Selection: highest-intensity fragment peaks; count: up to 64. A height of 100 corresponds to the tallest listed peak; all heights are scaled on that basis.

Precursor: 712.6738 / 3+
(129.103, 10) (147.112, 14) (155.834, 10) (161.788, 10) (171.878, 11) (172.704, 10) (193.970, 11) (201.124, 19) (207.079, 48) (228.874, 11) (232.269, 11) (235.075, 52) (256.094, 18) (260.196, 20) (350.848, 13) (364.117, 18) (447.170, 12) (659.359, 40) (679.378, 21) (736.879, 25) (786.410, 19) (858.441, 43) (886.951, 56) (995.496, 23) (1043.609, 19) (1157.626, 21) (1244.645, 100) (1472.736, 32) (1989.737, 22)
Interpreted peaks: {"y1-H2O": 129.103, "y1": 147.112, "LS internal": 201.124, "a2": 207.079, "b2": 235.075, "y2": 260.196, "b3": 364.117, "y6": 659.359, "y12^2": 679.378, "y13^2": 736.879, "y14^2": 786.410, "y16^2": 858.441, "y17^2": 886.951, "y10": 1157.626, "y11": 1244.645, "y13": 1472.736}
Plausible peptides:
1) M(ox)SEGGSVDLSDVQRPGNMLK (99%)
Mods: oxidation on M1 | Formula: C86H146N26O33S2 | Calculated monoisotopic mass: 2134.9987 Da | Mass error: +0.4 ppm | Share of listed intensity explained: 75% | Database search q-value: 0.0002 | From protein: Protein shuttle craft (LOC113492111, A0A7E5VAD5) | Residues whose order the peaks leave open: M1-S2, G5-S6, D11-R14, P15-M18

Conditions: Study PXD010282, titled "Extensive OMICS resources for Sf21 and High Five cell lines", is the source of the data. The study's record names Spodoptera frugiperda and Trichoplusia ni. Experimental condition: strain: High Five; material: cells; extract: tryptic peptides, high pH reversed-phase prefractionated; method: MaxQuant Andromeda peak list, HCD FTMS. Proteolysis was carried out with trypsin. The software merged each recognised isotope cluster into one peak at charge 1.